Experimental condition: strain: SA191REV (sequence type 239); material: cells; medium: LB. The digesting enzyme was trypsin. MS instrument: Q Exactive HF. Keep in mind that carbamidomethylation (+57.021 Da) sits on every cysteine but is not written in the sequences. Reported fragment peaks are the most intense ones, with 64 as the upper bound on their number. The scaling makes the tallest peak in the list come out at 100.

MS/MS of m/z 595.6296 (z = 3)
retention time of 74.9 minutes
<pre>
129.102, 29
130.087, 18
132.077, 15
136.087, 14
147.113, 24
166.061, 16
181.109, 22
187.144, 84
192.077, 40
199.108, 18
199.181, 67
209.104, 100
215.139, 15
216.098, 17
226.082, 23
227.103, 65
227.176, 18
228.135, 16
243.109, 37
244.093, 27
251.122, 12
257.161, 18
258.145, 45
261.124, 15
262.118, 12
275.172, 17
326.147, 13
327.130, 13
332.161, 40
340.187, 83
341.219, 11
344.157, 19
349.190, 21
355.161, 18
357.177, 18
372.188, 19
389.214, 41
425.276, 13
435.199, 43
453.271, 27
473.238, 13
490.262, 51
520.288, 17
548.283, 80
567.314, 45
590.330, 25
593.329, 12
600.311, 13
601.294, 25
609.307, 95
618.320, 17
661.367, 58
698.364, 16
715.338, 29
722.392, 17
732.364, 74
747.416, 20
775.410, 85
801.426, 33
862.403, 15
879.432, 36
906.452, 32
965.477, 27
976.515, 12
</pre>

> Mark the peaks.
147.113 -> y1 +K, 275.172 -> y2 +Q, 389.214 -> y3 +N, 490.262 -> y4 +T, 618.320 -> y5 +Q, 732.364 -> y6 +N, 879.432 -> y7 +F, 209.104 -> b2 +AH, 435.199 -> b4 +PE, 548.283 -> b5 +L, 661.367 -> b6 +L, 775.410 -> b7 +N, 906.452 -> b8 +M, 129.102 -> y1-H2O, 130.087 -> y1-NH3, 257.161 -> y2-H2O, 258.145 -> y2-NH3, 372.188 -> y3-NH3, 473.238 -> y4-NH3, 600.311 -> y5-H2O, 601.294 -> y5-NH3, 715.338 -> y6-NH3, 862.403 -> y7-NH3, 181.109 -> a2, 520.288 -> a5, 747.416 -> a7, 199.108 -> PE-CO internal, 216.098 -> TN internal, 227.103 -> PE internal, 228.135 -> LN internal, 243.109 -> NQ internal, 262.118 -> FN internal, 326.147 -> NQT-H2O internal, 340.187 -> PEL internal, 344.157 -> NQT internal, 453.271 -> PELL internal, 567.314 -> PELLN internal

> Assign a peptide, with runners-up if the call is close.
1. AHPELLNMFNQTNQK 0.99
Likely co-fragmented peptide: LINEIPYAMK/2 at m/z 596.33, with 227.176 -> b2, 341.219 -> b3, 349.190 -> y3, 609.307 -> y5, 722.392 -> y6, 965.477 -> y8